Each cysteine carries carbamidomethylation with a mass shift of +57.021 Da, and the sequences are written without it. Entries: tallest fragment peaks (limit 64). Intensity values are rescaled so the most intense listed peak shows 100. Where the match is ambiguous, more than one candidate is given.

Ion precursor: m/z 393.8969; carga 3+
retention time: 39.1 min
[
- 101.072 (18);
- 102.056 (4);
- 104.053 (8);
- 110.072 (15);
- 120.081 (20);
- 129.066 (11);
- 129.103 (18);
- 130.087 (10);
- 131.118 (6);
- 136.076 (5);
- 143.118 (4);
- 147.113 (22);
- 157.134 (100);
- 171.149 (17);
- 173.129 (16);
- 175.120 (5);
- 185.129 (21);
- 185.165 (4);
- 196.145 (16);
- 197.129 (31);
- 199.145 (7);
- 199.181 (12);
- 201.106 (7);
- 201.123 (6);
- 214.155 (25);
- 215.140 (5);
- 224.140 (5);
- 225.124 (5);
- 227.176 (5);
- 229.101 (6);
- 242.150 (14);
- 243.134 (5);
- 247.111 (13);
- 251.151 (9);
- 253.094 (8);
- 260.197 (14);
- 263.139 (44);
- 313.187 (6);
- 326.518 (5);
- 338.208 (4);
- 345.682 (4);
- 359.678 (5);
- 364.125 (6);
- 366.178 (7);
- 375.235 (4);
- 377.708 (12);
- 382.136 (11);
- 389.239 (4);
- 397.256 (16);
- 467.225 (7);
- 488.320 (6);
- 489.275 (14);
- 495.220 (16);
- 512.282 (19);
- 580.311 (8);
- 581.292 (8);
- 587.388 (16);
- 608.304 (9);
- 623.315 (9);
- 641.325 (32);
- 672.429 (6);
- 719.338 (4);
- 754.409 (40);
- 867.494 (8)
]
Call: ALQILEDHLK
Estimated confidence: 99%
Modified residues: none
Precursor mass error: +2.5 ppm
Intensity explained: 61%
Backbone bonds with an ion: 8 of 9
Protein match: Protein-L-isoaspartate O-methyltransferase (LOC116293416, A0A6P8HNT2)
Position in protein: 85-94
Peptide ends: one end was not made by the enzyme
Ions assigned:
ion	m/z
imm Q	101.072
imm E	102.056
imm H	110.072
y1-18	129.103
y1-17	130.087
y1	147.113
a2	157.134
b2	185.129
int. IL-28	199.181
int. LQ-28	214.155
int. LE-28	215.140
int. LE-18	225.124
int. IL	227.176
int. LQ	242.150
int. LE	243.134
int. HL	251.151
int. DH	253.094
y2	260.197
b3	313.187
int. EDH-18	364.125
int. DHL	366.178
y6^2	377.708
int. EDH	382.136
y3	397.256
y8-18^2	489.275
int. LEDH	495.220
y4	512.282
y5-18	623.315
y5	641.325
y6	754.409
y7	867.494

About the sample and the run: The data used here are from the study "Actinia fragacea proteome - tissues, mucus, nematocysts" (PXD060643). The sample material stems from Actinia fragacea. Recorded for this sample: extract: SDT buffer protein extract, trypsin digest. Enzyme: trypsin. Instrument and fragmentation method: Q Exactive HF, HCD.